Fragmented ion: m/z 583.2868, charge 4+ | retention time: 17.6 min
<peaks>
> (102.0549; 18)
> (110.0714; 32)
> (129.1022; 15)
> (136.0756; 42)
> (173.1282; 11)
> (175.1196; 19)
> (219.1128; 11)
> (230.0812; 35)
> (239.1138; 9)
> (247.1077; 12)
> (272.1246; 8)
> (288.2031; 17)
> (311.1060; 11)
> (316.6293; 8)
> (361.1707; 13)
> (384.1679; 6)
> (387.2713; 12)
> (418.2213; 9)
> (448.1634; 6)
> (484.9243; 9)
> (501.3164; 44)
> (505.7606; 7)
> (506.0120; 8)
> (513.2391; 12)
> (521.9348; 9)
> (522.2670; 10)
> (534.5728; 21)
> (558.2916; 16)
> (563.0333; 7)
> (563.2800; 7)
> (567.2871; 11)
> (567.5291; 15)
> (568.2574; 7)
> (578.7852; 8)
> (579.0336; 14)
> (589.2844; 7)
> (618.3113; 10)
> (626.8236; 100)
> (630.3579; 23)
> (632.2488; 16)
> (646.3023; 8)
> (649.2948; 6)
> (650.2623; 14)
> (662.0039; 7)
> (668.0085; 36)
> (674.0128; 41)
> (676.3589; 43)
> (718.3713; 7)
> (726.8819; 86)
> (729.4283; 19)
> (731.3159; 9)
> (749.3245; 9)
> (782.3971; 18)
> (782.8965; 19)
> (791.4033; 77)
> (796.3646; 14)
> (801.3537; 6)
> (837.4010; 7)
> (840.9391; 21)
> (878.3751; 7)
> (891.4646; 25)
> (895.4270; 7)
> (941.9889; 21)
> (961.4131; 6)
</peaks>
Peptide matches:
1. YM[Oxidation]HTTVETVHRDDVENVIR | 0.99
Modified residues: oxidation on M2; Chemical formula: C98H156N30O34S; Share of listed intensity explained: 78%; Observed mass: 2329.118 Da
Fragment matches: 175.1196 -> y1 | 288.2031 -> y2 | 387.2713 -> y3 | 501.3164 -> y4 | 630.3579 -> y5 | 729.4283 -> y6 | 558.2916 -> y9(2+) | 626.8236 -> y10(2+) | 418.2213 -> y10(3+) | 676.3589 -> y11(2+) | 726.8819 -> y12(2+) | 484.9243 -> y12(3+) | 791.4033 -> y13(2+) | 840.9391 -> y14(2+) | 891.4646 -> y15(2+) | 941.9889 -> y16(2+) | 674.0128 -> y17(3+) | 505.7606 -> y17(4+) | 311.1060 -> b2 | 448.1634 -> b3 | 650.2623 -> b5 | 749.3245 -> b6 | 878.3751 -> b7 | 801.3537 -> b13(2+) | 534.5728 -> b13(3+) | 618.3113 -> y10-NH3(2+) | 718.3713 -> y12-NH3(2+) | 782.3971 -> y13-H2O(2+) | 782.8965 -> y13-NH3(2+) | 247.1077 -> b2-CH4SO | 384.1679 -> b3-CH4SO | 632.2488 -> b5-H2O | 316.6293 -> b5-H2O(2+) | 731.3159 -> b6-H2O | 961.4131 -> b8-H2O | 567.2871 -> p-CH4SO(4+) | 578.7852 -> p-H2O(4+) | 579.0336 -> p-NH3(4+) | 239.1138 -> int. HT | 102.0549 -> imm(E) | 110.0714 -> imm(H) | 136.0756 -> imm(Y) | 506.0120 -> y17(4+)+i

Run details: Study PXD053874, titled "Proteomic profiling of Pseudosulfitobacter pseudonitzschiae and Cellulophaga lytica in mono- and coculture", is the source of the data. Species listed for the study: Cellulophaga lytica and Pseudosulfitobacter pseudonitzschiae. The enzyme used for digestion was trypsin. Instrument: Orbitrap Exploris 480, HCD.